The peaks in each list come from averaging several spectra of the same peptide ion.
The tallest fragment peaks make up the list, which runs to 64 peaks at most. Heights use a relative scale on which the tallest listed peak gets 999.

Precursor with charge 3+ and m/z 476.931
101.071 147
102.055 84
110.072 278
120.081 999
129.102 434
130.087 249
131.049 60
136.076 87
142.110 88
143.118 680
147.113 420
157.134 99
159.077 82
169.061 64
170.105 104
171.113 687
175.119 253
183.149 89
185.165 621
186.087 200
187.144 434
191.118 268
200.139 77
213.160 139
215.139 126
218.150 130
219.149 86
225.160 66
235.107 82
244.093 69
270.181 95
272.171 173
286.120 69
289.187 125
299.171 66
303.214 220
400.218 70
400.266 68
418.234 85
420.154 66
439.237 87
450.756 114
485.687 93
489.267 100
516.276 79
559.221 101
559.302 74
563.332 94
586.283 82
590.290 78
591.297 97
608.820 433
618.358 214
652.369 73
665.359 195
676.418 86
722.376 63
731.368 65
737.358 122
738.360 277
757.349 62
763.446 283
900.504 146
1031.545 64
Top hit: VLGQMHSLYKPR (almost certain)
Molecular formula: C64H105N19O16S; Bond coverage: 11 of 11; Source protein: Bifunctional (p)ppGpp synthase/hydrolase SpoT (spoT, P0AG24); Organism: Escherichia coli
Ions assigned: 185.165 = a2 | 608.820 = y10++ | 763.446 = y6 | 110.072 = immonium H | 175.119 = y1 | 665.359 = y11++ | 272.171 = y2 | 101.071 = immonium Q | 900.504 = y7 | 213.160 = b2 | 450.756 = y7++ | 270.181 = b3 | 563.332 = y4 | 136.076 = immonium Y | 676.418 = y5 | 516.276 = y8++ | 400.266 = y3 | 299.171 = internal LGQ | 1031.545 = y8

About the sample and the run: organism=Escherichia coli. The experiment used HCD for fragmentation.